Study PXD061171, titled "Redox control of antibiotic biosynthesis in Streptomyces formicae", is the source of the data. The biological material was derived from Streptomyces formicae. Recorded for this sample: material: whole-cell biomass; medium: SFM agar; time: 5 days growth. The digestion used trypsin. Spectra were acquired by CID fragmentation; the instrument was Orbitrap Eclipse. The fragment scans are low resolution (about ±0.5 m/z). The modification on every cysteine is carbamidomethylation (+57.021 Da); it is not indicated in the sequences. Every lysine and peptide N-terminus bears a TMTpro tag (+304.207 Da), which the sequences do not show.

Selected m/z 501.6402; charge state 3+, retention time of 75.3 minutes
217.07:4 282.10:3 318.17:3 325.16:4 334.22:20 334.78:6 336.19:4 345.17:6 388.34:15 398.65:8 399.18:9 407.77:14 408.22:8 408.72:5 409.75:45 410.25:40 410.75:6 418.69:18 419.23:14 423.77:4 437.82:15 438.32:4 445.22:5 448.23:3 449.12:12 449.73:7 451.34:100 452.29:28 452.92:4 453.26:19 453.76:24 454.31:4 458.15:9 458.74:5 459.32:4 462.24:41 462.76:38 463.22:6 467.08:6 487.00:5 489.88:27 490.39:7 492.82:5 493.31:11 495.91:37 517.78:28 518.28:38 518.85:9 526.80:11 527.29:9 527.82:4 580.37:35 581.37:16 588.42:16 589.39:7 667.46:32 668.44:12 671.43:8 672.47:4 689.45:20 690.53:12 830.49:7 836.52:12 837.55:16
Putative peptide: LAVTFSEK
P(correct): 99%
Modified residues: only the fixed ones
Calculated mass: 1501.9001 Da
Bond coverage: 5 of 7
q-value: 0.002
Source protein: Electron transfer flavoprotein, alpha subunit (KY5_0896c, A0A291Q368)
Protein's organism: Streptomyces formicae
Termini: one end was not made by the enzyme
Order taken from the database: L1-V3
Fragment matches: y3²⁺ = 334.22, b4-H2O²⁺ = 336.19, y4²⁺ = 407.77, b5-H2O²⁺ = 409.75, b5²⁺ = 418.69, y1 = 451.34, y1+i = 452.29, y5²⁺ = 458.15, b6²⁺ = 462.24, parent-H2O³⁺ = 495.91, b7-H2O²⁺ = 517.78, b7²⁺ = 526.80, y2 = 580.37, y2+i = 581.37, b3 = 588.42, b3+i = 589.39, y3 = 667.46, y3+i = 668.44, b4-H2O = 671.43, b4-H2O+i = 672.47, b4 = 689.45, b5 = 836.52